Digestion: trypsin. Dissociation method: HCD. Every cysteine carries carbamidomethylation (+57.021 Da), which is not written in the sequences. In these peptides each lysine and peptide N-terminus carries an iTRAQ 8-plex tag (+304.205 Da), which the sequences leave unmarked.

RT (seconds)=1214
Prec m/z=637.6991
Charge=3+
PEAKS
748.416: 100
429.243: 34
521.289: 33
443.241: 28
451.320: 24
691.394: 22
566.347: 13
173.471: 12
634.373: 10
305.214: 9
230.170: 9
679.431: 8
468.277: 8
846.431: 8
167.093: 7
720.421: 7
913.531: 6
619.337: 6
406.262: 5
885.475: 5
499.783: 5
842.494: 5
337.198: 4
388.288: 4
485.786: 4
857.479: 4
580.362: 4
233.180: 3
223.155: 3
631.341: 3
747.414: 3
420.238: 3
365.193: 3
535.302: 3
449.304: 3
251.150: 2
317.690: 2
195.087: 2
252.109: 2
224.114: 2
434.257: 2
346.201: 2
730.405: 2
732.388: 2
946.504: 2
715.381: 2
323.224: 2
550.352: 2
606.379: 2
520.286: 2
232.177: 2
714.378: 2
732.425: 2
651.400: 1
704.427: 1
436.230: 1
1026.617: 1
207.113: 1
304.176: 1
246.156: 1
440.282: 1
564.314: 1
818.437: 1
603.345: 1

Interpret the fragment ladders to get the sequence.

The 3+ precursor at m/z 637.6991 corresponds to a neutral mass of 1910.075 Da.

y series, C-terminal residue first, counted from water plus a proton (19.018):
y1 451.320: +432.302 = K(+304.21)
y2 566.347: +115.027 = D
y3 679.431: +113.084 = L/I
y4 842.494: +163.063 = Y
y5 913.531: +71.037 = A
y6 1026.617: +113.086 = L/I
From: last y ion; to: whole peptide (MH+); difference: 884.47 = a gap that this step does not resolve

b series, read from the N-terminus, beginning at a proton (1.007):
b1 406.262: +405.255 = T with the terminal +304.21
b2 521.289: +115.027 = D
b3 634.373: +113.084 = L/I
b4 691.394: +57.021 = G
b5 748.416: +57.022 = G
b6 885.475: +137.059 = H

The matched peptide reads TDLGGHLAYLDK and has a calculated mass of 1910.072 Da. The mass differences alone cannot distinguish L from I.

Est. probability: 99%
Peaks accounted for:
| m/z | ion |
|---|---|
| 451.320 | y1 |
| 566.347 | y2 |
| 679.431 | y3 |
| 842.494 | y4 |
| 913.531 | y5 |
| 1026.617 | y6 |
| 406.262 | b1 |
| 521.289 | b2 |
| 634.373 | b3 |
| 691.394 | b4 |
| 748.416 | b5 |
| 885.475 | b6 |
| 443.241 | b6++ |
| 499.783 | b7++ |
| 535.302 | b8++ |
| 730.405 | b5-H2O |
| 606.379 | a3 |
| 720.421 | a5 |
| 857.479 | a6 |
| 167.093 | internal-GH-CO |
| 195.087 | internal-GH |
| 223.155 | internal-HL-CO |
| 251.150 | internal-HL |
| 252.109 | internal-GGH |
| 365.193 | internal-LGGH |
| 305.214 | intact tag |